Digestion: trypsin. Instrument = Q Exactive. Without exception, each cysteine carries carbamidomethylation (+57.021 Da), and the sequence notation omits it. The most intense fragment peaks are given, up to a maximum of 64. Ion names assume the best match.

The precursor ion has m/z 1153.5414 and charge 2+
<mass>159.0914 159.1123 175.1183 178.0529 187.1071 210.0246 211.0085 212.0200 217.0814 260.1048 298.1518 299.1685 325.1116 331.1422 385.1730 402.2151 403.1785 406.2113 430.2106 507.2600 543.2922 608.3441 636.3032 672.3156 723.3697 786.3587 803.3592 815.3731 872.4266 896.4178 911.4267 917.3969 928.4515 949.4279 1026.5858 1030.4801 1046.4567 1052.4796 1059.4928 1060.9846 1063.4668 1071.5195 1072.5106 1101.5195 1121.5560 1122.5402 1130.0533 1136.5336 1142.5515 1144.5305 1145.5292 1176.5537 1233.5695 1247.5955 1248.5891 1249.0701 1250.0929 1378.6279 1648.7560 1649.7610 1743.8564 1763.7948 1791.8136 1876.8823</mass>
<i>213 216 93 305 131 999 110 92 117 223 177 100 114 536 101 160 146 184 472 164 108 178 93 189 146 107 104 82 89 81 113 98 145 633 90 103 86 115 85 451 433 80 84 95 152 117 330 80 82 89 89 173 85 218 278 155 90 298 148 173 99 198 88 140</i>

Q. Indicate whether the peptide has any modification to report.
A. Negative.

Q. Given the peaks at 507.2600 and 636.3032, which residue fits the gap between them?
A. A residue mass of 129.0426, that of glutamate (E), matches the observed gap of 129.0432.

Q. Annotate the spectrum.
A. {"y3 +KMQ": 406.2113, "y4 +T": 507.2600, "y5 +E": 636.3032, "y8 +PSE": 949.4279, "y9 +N": 1063.4668, "y10 +I": 1176.5537, "y11 +A": 1247.5955, "y12 +M": 1378.6279, "y15 +GNV": 1648.7560, "y16 +D": 1763.7948, "y17 +I": 1876.8823, "b3 +GAM": 260.1048, "b4 +A": 331.1422, "b5 +V": 430.2106, "b6 +I": 543.2922, "b10": 928.4515, "b11 +M": 1059.4928, "y9-NH3": 1046.4567, "b10-NH3": 911.4267, "a5": 402.2151, "precursor-H2O++": 1144.5305, "internal-SE": 217.0814, "internal-AIN": 299.1685, "internal-PSEETK": 672.3156, "y11 M+1": 1248.5891, "y15 M+1": 1649.7610}

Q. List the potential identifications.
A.
1) GAMAVIDGNVMAINPSEETKMQ (prob. 99%)

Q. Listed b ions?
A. b3, b4, b5, b6, b10 and b11.

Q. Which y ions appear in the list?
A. y3, y4, y5, y8, y9, y10, y11, y12, y15, y16 and y17.

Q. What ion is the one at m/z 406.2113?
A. m/z 406.2113 is identified as y3, representing the last 3 residues (KMQ), charge 1+.